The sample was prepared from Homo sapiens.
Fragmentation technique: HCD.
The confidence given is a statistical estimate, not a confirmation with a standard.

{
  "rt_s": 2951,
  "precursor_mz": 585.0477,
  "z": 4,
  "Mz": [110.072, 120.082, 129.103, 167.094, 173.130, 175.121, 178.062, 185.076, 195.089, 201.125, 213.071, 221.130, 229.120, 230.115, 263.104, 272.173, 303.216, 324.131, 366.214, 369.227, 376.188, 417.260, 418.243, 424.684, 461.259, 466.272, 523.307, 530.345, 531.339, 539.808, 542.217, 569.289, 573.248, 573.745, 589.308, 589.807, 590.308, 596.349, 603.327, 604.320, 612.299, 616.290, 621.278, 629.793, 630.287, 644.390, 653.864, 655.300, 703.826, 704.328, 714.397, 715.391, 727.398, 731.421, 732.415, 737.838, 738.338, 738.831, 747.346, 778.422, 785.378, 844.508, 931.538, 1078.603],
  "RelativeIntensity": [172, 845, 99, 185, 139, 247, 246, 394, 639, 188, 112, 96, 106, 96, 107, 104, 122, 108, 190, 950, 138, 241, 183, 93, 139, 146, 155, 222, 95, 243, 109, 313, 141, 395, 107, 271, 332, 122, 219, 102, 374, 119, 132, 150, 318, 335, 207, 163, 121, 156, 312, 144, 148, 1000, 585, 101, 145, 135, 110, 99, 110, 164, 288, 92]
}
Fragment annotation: {"303.216": "y2 +RK", "417.260": "y3 +N", "530.345": "y4 +I", "644.390": "y5 +N", "731.421": "y6 +S", "366.214": "y6 2+", "844.508": "y7 +I", "931.538": "y8 +S", "466.272": "y8 2+", "1078.603": "y9 +F", "539.808": "y9 2+", "596.349": "y10 2+ +L", "653.864": "y11 2+ +D", "727.398": "y12 2+ +F", "195.089": "b2 +GH", "324.131": "b3 +Q(deam)", "573.745": "b10 2+", "630.287": "b11 2+ +L", "703.826": "b12 2+ +F", "129.103": "y1-H2O", "714.397": "y6-NH3", "621.278": "b11-H2O 2+", "738.338": "b13-H2O 2+", "738.831": "b13-NH3 2+", "167.094": "a2", "173.130": "SI-CO internal", "201.125": "SI internal", "229.120": "DL internal", "263.104": "FD internal", "376.188": "FDL internal", "110.072": "imm H", "120.082": "imm F", "704.328": "b12 2+ M+1"}
Suggested sequence: GHQ(deam)DKDTTFDLFSISNINRK, very high, 99%
Mods: deamidation on Q3
Theoretical neutral mass: 2336.1397 Da
Matched intensity: 55%
Bonds covered: 13 of 19
Species: Homo sapiens